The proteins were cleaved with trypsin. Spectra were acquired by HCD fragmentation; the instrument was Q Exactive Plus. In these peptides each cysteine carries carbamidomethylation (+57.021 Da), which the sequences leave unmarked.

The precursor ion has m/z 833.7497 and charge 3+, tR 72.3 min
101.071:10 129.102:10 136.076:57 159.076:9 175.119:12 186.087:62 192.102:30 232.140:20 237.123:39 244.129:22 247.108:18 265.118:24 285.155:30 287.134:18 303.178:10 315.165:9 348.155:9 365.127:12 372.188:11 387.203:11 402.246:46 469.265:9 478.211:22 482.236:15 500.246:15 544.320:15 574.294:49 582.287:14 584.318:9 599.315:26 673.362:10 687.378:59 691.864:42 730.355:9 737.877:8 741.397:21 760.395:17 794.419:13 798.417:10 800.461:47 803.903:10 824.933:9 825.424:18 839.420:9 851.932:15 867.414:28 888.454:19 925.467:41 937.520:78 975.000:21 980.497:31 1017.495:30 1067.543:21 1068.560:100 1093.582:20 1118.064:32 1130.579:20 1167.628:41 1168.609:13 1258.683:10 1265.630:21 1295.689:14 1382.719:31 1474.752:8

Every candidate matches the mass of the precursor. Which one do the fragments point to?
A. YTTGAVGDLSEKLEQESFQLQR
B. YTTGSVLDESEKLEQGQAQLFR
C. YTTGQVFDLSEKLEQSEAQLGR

C
Tally of matched b and y ions: 8 for A, 5 for B and 18 for C.

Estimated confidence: 0.99
Annotation:
101.071 immonium Q
136.076 immonium Y
175.119 y1
232.140 y2
237.123 a2
247.108 b2-H2O
265.118 b2
285.155 internal GQV
287.134 internal TGQ
348.155 b3-H2O
372.188 y7-NH3^2+
500.246 y9-H2O^2+
544.320 y5
673.362 y6
737.877 y13^2+
760.395 y7
794.419 y14^2+
851.932 y15^2+
888.454 y8
925.467 y16^2+
975.000 y17^2+
1017.495 y9
1067.543 y19^2+
1118.064 y20^2+
1130.579 y10
1258.683 y11
1474.752 y13